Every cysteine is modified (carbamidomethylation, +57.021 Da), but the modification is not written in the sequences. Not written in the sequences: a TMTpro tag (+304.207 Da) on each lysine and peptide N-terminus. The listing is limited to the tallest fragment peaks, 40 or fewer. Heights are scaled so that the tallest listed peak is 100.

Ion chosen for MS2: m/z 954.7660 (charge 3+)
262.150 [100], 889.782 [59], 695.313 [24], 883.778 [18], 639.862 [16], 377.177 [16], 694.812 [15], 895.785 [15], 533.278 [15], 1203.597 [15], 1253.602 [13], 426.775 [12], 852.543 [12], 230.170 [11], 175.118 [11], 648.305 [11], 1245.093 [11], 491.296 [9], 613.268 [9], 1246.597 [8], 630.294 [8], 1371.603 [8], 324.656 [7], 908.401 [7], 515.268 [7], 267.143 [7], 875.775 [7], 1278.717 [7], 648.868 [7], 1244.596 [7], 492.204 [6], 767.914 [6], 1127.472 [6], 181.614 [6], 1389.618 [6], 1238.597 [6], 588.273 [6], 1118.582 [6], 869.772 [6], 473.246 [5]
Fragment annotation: 175.118 [y1] | 262.150 [y2] | 377.177 [y3] | 533.278 [y4] | 267.143 [y4^2] | 648.305 [y5] | 324.656 [y5^2] | 852.543 [b2] | 426.775 [b2^2] | 491.296 [b3^2] | 515.268 [y4-18] | 630.294 [y5-18] | 694.812 [y12-98^2] | 1278.717 [b6-98] | 639.862 [b6-98^2] | 695.313 [y12-98^2 13C]
Likeliest peptide: KDELS[+79.9663]DWS[+79.9663]LAGEDDRDSR (prob. 90%)
Chemical formula: C101[13C]14H184N28[15N]4O48P2
Calculated mass: 2861.2767 Da
Cleavages seen: 7 of 17
Source protein: RNA-binding protein FXR1 (FXR1, P51114)
Position in protein: 416-433

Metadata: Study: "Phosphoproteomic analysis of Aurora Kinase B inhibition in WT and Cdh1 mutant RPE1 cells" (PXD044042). Sampled organism(s): Homo sapiens. Experimental condition: strain: RPE1; material: cells; tmt mix: wild type and Cdh1 mutant, barasertib and untreated. Proteolytic enzyme: trypsin. Spectra were recorded on Orbitrap Eclipse using HCD fragmentation.